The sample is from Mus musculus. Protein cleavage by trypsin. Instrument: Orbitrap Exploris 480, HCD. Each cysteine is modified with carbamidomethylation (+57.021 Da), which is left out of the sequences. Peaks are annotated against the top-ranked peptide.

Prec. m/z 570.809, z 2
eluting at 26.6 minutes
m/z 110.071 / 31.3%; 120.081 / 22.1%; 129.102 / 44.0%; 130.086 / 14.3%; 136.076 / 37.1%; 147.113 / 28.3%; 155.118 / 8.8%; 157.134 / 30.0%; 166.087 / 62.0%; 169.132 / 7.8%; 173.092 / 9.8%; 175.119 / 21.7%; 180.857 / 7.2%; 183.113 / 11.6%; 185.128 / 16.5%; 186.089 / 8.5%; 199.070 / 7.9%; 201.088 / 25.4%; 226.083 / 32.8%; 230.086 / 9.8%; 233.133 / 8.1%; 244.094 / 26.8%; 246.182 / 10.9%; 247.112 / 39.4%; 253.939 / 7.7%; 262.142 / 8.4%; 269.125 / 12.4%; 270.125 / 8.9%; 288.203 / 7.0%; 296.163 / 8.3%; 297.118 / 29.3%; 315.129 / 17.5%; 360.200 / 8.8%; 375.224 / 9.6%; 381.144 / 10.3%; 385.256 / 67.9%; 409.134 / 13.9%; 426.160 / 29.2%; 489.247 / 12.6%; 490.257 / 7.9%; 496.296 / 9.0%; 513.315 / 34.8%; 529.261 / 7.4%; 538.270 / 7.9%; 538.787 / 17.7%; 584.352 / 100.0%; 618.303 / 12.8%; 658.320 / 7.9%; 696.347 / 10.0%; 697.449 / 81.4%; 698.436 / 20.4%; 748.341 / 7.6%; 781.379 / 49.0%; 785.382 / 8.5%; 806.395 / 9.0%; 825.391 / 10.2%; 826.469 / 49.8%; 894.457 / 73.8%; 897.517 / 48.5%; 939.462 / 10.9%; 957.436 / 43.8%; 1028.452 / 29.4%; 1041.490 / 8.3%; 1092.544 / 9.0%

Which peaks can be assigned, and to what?
y1 +R	175.119
y2 +L	288.203
y3 +P	385.256
y4 +Q	513.315
y5 +A	584.352
y7 +EL	826.469
y8 +A	897.517
b2 +EN	244.094
b3 +A	315.129
b2-H2O	226.083
b3-H2O	297.118
b4-H2O	426.160

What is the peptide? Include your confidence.
ENAELAQPLR [0.90]

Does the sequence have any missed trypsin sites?
Zero.

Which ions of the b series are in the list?
b2 and b3.

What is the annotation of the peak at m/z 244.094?
The annotation at m/z 244.094 is b2, which stands for the first 2 residues (EN), charge 1+.

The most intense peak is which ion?
m/z 584.352: y5, the last 5 residues (AQPLR), charge 1+.